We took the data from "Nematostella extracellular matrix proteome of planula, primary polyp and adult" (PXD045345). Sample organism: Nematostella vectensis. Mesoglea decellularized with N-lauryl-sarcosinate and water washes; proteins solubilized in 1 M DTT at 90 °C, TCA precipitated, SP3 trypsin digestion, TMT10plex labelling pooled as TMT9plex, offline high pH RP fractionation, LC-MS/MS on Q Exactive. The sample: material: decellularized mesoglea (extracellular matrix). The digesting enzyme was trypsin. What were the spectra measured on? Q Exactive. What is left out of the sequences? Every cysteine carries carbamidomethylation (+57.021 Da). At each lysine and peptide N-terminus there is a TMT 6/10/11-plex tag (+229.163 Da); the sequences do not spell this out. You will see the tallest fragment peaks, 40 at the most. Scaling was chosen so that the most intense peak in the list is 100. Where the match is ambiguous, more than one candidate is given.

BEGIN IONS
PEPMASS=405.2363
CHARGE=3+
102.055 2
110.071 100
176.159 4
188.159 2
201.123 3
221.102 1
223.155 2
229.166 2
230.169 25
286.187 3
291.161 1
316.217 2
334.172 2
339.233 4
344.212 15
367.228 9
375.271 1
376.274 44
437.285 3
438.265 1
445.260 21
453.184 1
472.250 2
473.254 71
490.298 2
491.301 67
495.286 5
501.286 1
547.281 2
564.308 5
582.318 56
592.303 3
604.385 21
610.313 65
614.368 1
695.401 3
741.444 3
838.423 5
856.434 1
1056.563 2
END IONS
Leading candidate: HAGDIDK
Estimated confidence: 99%
Lower-ranked matches: none in contention
Modified residues: only the fixed ones; Elemental formula: C47[13C]8H90N12[15N]2O16; Bonds covered: 6 of 6; From protein: N-alpha-acetyltransferase 15, NatA auxiliary subunit (NEMVEDRAFT_v1g107042, A7S752); Order taken from the database: none
Peak identities: 110.071 -> imm H, 230.169 -> tag ion, 339.233 -> a(1), 367.228 -> b(1), 376.274 -> y(1), 438.265 -> b(2), 491.301 -> y(2), 495.286 -> b(3), 582.318 -> a(4), 592.303 -> b(4)-H2O, 604.385 -> y(3), 610.313 -> b(4), 838.423 -> b(6)